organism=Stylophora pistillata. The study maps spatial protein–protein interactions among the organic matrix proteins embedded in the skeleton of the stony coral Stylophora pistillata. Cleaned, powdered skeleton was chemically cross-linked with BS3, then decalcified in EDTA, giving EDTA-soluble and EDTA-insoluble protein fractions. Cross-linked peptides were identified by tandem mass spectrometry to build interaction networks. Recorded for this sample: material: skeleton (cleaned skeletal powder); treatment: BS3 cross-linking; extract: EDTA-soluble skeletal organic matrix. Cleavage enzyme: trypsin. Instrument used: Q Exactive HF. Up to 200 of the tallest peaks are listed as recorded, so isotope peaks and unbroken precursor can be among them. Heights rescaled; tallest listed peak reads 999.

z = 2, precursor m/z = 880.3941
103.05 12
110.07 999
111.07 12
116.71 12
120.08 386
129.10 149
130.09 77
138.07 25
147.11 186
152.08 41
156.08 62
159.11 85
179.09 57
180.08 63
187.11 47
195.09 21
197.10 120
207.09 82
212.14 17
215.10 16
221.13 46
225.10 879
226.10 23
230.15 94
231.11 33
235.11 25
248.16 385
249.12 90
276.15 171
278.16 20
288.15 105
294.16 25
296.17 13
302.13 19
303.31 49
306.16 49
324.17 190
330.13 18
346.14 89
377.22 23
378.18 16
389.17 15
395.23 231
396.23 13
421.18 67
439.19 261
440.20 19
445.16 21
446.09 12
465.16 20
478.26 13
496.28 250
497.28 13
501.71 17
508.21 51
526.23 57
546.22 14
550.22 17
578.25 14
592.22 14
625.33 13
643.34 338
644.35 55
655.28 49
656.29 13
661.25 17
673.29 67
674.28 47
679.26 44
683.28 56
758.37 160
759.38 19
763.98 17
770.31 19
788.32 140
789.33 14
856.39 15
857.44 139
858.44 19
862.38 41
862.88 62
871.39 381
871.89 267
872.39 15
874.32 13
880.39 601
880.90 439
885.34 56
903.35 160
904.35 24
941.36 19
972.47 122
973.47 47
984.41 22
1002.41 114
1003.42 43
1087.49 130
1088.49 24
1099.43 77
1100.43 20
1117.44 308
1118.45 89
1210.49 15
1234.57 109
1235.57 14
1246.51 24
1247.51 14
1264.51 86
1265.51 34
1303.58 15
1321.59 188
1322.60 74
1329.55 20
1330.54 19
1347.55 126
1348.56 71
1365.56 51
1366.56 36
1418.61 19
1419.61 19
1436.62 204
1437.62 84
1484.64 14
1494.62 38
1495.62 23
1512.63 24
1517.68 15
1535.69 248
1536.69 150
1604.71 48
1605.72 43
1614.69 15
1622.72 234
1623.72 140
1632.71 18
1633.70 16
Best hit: HSVDSFDDVDFTFTK (almost certain, 99%)
Modifications: none
Elemental formula: C79H110N18O28
Theoretical neutral mass: 1758.7737 Da
Share of listed intensity explained: 91%
Neutral mass: 1758.774 Da
Stretches of unproven order: none
What each peak is: y1 (147.11) | y2 (248.16) | y3 (395.23) | y4 (496.28) | y5 (643.34) | y6 (758.37) | y7 (857.44) | y8 (972.47) | y9 (1087.49) | y10 (1234.57) | y11 (1321.59) | y12 (1436.62) | y13 (1535.69) | y14 (1622.72) | b2 (225.10) | b3 (324.17) | b4 (439.19) | b5 (526.23) | b6 (673.29) | b7 (788.32) | b8 (903.35) | b9 (1002.41) | b9++ (501.71) | b10 (1117.44) | b11 (1264.51) | b12 (1365.56) | b12++ (683.28) | b13 (1512.63) | y1-H2O (129.10) | y1-NH3 (130.09) | y2-H2O (230.15) | y3-H2O (377.22) | y4-H2O (478.26) | y5-H2O (625.33) | y11-H2O (1303.58) | y12-H2O (1418.61) | y13-H2O (1517.68) | y14-H2O (1604.71) | b2-H2O (207.09) | b3-H2O (306.16) | b4-H2O (421.18) | b5-H2O (508.21) | b6-H2O (655.28) | b7-H2O (770.31) | b8-H2O (885.34) | b9-H2O (984.41) | b10-H2O (1099.43) | b10-H2O++ (550.22) | b11-H2O (1246.51) | b12-H2O (1347.55) | b12-H2O++ (674.28) | b13-H2O (1494.62) | a2 (197.10) | a3 (296.17) | a13 (1484.64) | precursor-H2O++ (871.39) | precursor++ (880.39) | internal SV-CO (159.11) | internal SV (187.11) | internal VD (215.10) | internal FT-CO (221.13) | internal FT-H2O (231.11) | internal SF (235.11) | internal FT (249.12) | internal SVD (302.13) | internal DDV (330.13) | internal SVDS (389.17) | internal DDVD (445.16) | internal DSFD (465.16) | imm(H) (110.07) | imm(F) (120.08) | imm(H) iso1 (111.07) | b2 iso1 (226.10) | y3 iso1 (396.23) | b4 iso1 (440.20) | y4 iso1 (497.28) | y5 iso1 (644.35) | b6-H2O iso1 (656.29) | y6 iso1 (759.38) | b7 iso1 (789.33) | y7 iso1 (858.44) | precursor-H2O++ iso1 (871.89) | precursor-H2O++ iso2 (872.39) | precursor++ iso1 (880.90) | b8 iso1 (904.35) | y8 iso1 (973.47) | b9 iso1 (1003.42) | y9 iso1 (1088.49) | b10-H2O iso1 (1100.43) | b10 iso1 (1118.45) | y10 iso1 (1235.57) | b11-H2O iso1 (1247.51) | b11 iso1 (1265.51) | y11 iso1 (1322.60) | b12-H2O iso1 (1348.56) | b12 iso1 (1366.56) | y12-H2O iso1 (1419.61) | y12 iso1 (1437.62) | b13-H2O iso1 (1495.62) | y13 iso1 (1536.69) | y14-H2O iso1 (1605.72) | y14 iso1 (1623.72)